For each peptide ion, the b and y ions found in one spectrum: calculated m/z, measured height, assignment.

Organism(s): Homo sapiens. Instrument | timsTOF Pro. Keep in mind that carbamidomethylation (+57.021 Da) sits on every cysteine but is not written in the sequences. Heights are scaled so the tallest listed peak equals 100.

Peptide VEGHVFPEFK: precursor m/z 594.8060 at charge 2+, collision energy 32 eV
1) 229.118/26 (b2)
2) 286.140/32 (b3)
3) 294.181/56 (y2)
4) 423.199/46 (b4)
5) 423.224/9 (y3)
6) 520.277/100 (y4)
7) 522.267/28 (b5)
8) 667.345/67 (y5)
9) 669.336/31 (b6)
10) 766.388/39 (b7)
11) 766.413/19 (y6)
12) 895.431/16 (b8)
13) 903.472/9 (y7)
14) 960.494/24 (y8)
15) 1042.499/20 (b9)
16) 1089.536/13 (y9)

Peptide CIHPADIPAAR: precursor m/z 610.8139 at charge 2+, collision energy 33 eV
1) 317.193/18 (y3)
2) 411.181/100 (b3)
3) 414.246/30 (y4)
4) 527.330/49 (y5)
5) 642.357/8 (y6)
6) 694.298/16 (b6)
7) 713.394/19 (y7)
8) 807.382/4 (b7)
9) 810.447/55 (y8)
10) 947.506/17 (y9)

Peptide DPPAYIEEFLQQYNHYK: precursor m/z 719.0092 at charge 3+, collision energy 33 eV
1) 213.087/37 (b2)
2) 310.140/32 (b3)
3) 310.176/31 (y2)
4) 381.177/13 (b4)
5) 447.235/33 (y3)
6) 490.733/43 (y7 2+)
7) 544.240/34 (b5)
8) 547.275/34 (y8 2+)
9) 561.278/29 (y4)
10) 657.324/16 (b6)
11) 685.330/52 (y10 2+)
12) 724.341/38 (y5)
13) 749.852/38 (y11 2+)
14) 806.394/39 (y12 2+)
15) 852.400/20 (y6)
16) 887.925/38 (y13 2+)
17) 915.409/31 (b8)
18) 923.426/17 (b15 2+)
19) 923.444/42 (y14 2+)
20) 971.970/100 (y15 2+)
21) 980.458/19 (y7)
22) 1020.497/31 (y16 2+)
23) 1062.478/32 (b9)
24) 1093.542/14 (y8)
25) 1498.696/18 (y11)

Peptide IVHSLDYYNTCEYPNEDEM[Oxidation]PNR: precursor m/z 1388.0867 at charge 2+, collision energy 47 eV
1) 350.219/64 (b3)
2) 386.215/100 (y3)
3) 533.250/67 (y4)
4) 662.293/64 (y5)
5) 665.362/36 (b6)
6) 1020.405/64 (y8)
7) 1658.716/25 (b13)

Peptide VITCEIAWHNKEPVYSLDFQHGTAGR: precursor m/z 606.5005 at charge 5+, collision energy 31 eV
1) 213.160/65 (b2)
2) 299.656/73 (y6 2+)
3) 303.178/55 (y3)
4) 404.225/21 (y4)
5) 437.220/45 (y8 2+)
6) 461.247/71 (y5)
7) 474.238/64 (b4)
8) 494.733/62 (y9 2+)
9) 551.275/65 (y10 2+)
10) 594.791/71 (y11 2+)
11) 598.306/100 (y6)
12) 603.281/38 (b5)
13) 676.323/99 (y12 2+)
14) 676.843/74 (b11 2+)
15) 725.857/35 (y13 2+)
16) 726.364/29 (y7)
17) 774.384/32 (y14 2+)
18) 787.402/16 (b7)
19) 873.433/34 (y8)
20) 902.952/30 (y16 2+)
21) 959.974/33 (y17 2+)
22) 964.472/18 (b16 2+)
23) 988.460/33 (y9)
24) 1021.014/7 (b17 2+)
25) 1157.062/7 (y20 2+)
26) 1188.576/25 (y11)
27) 1351.639/34 (y12)
28) 1352.678/36 (b11)
29) 1450.707/29 (y13)

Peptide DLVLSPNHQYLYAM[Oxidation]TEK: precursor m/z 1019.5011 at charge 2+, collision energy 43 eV
1) 229.118/12 (b2)
2) 328.187/74 (b3)
3) 377.203/87 (y3)
4) 441.271/32 (b4)
5) 524.238/44 (y4)
6) 528.303/48 (b5)
7) 595.276/64 (y5)
8) 758.339/29 (y6)
9) 871.423/11 (y7)
10) 1167.579/64 (b10)
11) 1510.699/37 (y12)
12) 1597.732/100 (y13)

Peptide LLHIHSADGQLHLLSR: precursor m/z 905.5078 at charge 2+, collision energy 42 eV
1) 262.151/33 (y2)
2) 364.234/65 (b3)
3) 375.235/28 (y3)
4) 477.318/100 (b4)
5) 488.319/37 (y4)
6) 614.377/56 (b5)
7) 625.378/22 (y5)
8) 701.409/23 (b6)
9) 738.462/12 (y6)
10) 772.446/21 (b7)
11) 887.473/25 (b8)
12) 923.542/30 (y8)
13) 1038.569/7 (y9)
14) 1072.553/11 (b10)
15) 1109.606/12 (y10)
16) 1185.637/11 (b11)
17) 1196.638/26 (y11)
18) 1333.697/10 (y12)
19) 1446.781/11 (y13)

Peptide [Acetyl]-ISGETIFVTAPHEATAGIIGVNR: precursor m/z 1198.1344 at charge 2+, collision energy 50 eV
1) 300.155/82 (b3)
2) 429.198/84 (b4)
3) 445.252/79 (y4)
4) 530.246/65 (b5)
5) 558.336/35 (y5)
6) 643.330/92 (b6)
7) 671.420/66 (y6)
8) 728.441/48 (y7)
9) 790.398/79 (b7)
10) 889.467/100 (b8)
11) 971.563/78 (y10)
12) 990.514/66 (b9)
13) 1061.551/70 (b10)
14) 1100.606/51 (y11)
15) 1334.718/65 (y13)
16) 1405.755/75 (y14)
17) 1605.871/53 (y16)

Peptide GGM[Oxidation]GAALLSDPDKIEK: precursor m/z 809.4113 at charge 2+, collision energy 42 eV
1) 262.086/56 (b3)
2) 276.155/17 (y2)
3) 319.107/28 (b4)
4) 389.239/10 (y3)
5) 390.144/54 (b5)
6) 461.181/42 (b6)
7) 517.334/71 (y4)
8) 574.265/36 (b7)
9) 632.361/28 (y5)
10) 687.349/24 (b8)
11) 729.414/100 (y6)
12) 774.381/35 (b9)
13) 844.441/24 (y7)
14) 889.408/9 (b10)
15) 931.473/62 (y8)
16) 1044.557/35 (y9)
17) 1101.488/38 (b12)
18) 1157.641/16 (y10)
19) 1228.678/56 (y11)
20) 1342.667/7 (b14)
21) 1356.737/15 (y13)

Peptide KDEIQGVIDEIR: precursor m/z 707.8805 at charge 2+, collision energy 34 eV
1) 288.203/100 (y2)
2) 373.172/61 (b3)
3) 417.246/60 (y3)
4) 486.256/47 (b4)
5) 532.273/43 (y4)
6) 614.314/47 (b5)
7) 645.357/46 (y5)
8) 671.336/21 (b6)
9) 770.404/35 (b7)
10) 801.446/61 (y7)
11) 929.505/69 (y8)
12) 998.515/24 (b9)
13) 1042.589/37 (y9)
14) 1127.558/20 (b10)
15) 1171.632/27 (y10)
16) 1240.642/29 (b11)
17) 1286.659/21 (y11)

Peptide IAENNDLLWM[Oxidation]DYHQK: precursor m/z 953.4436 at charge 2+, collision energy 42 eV
1) 275.171/39 (y2)
2) 314.171/16 (b3)
3) 412.230/97 (y3)
4) 428.214/54 (b4)
5) 542.257/46 (b5)
6) 575.294/58 (y4)
7) 657.284/50 (b6)
8) 690.321/81 (y5)
9) 770.368/72 (b7)
10) 837.356/100 (y6)
11) 883.452/19 (b8)
12) 1023.435/40 (y7)
13) 1069.531/34 (b9)
14) 1136.519/28 (y8)
15) 1216.567/29 (b10)
16) 1249.603/15 (y9)
17) 1364.630/7 (y10)
18) 1494.657/7 (b12)
19) 1592.716/32 (y12)
20) 1631.716/32 (b13)

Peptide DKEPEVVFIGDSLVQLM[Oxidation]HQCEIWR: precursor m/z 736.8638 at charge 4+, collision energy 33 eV
1) 244.129/30 (b2)
2) 361.198/28 (y2)
3) 373.172/40 (b3)
4) 399.206/86 (b7 2+)
5) 446.211/41 (y6 2+)
6) 470.225/34 (b4)
7) 472.740/89 (b8 2+)
8) 474.282/24 (y3)
9) 514.740/54 (y7 2+)
10) 529.282/44 (b9 2+)
11) 557.793/45 (b10 2+)
12) 588.258/37 (y8 2+)
13) 599.267/75 (b5)
14) 603.325/32 (y4)
15) 644.800/29 (y9 2+)
16) 658.822/43 (b12 2+)
17) 698.336/94 (b6)
18) 708.829/72 (y10 2+)
19) 715.364/9 (b13 2+)
20) 758.363/34 (y11 2+)
21) 763.356/50 (y5)
22) 797.404/83 (b7)
23) 814.905/56 (y12 2+)
24) 858.421/52 (y13 2+)
25) 891.414/14 (y6)
26) 915.935/46 (y14 2+)
27) 944.446/100 (y15 2+)
28) 944.472/70 (b8)
29) 1000.988/60 (y16 2+)
30) 1028.473/8 (y7)
31) 1057.556/7 (b9)
32) 1074.522/36 (y17 2+)
33) 1114.578/40 (b10)
34) 1175.508/17 (y8)
35) 1316.637/28 (b12)
36) 1416.651/17 (y10)

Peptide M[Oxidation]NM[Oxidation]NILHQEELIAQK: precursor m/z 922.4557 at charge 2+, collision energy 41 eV
1) 275.171/100 (y2)
2) 346.208/62 (y3)
3) 409.121/31 (b3)
4) 459.293/62 (y4)
5) 523.164/36 (b4)
6) 572.377/12 (y5)
7) 636.248/67 (b5)
8) 701.419/36 (y6)
9) 749.332/62 (b6)
10) 830.462/69 (y7)
11) 886.391/61 (b7)
12) 958.520/55 (y8)
13) 1014.450/92 (b8)
14) 1208.663/55 (y10)